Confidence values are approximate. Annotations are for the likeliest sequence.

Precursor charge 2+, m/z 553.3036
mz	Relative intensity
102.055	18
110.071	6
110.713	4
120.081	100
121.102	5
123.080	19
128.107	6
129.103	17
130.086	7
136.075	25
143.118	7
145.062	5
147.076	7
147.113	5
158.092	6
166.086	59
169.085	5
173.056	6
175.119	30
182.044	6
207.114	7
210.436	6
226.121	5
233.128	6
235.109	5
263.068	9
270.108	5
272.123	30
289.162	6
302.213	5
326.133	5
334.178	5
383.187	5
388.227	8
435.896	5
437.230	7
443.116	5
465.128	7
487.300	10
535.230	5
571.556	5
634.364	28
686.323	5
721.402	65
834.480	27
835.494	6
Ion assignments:
- y1, 175.119
- y3, 289.162
- y4, 388.227
- y5, 487.300
- y6, 634.364
- y7, 721.402
- y8, 834.480
- b2, 173.056
- b3, 272.123
- y1-NH3, 158.092
- a2, 145.062
- internal SF-CO, 207.114
- internal SF, 235.109
- internal SFV, 334.178
- imm F, 120.081
Best match: GDVISFVVGGR
Conf.: very strong, 99%
Calculated mass: 1104.5928 Da | Error: -0.1 ppm | Matched intensity: 54% | Bond coverage: 8 of 10 | Protein: HSF-type DNA-binding domain-containing protein (PHATRDRAFT_43363, B7FS04) | Residues: 245-255 | Protein's organism: Phaeodactylum tricornutum | Measured neutral mass: 1104.593 Da | Stretches of unproven order: G1-D2

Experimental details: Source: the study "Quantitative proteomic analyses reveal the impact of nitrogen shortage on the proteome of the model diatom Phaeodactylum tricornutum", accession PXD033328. Sampled organism(s): Phaeodactylum tricornutum. The sample: strain: Pt1 CCMP2561; material: cells; time: 7 days. The protease used was trypsin. Data were collected with HCD fragmentation on Q Exactive HF.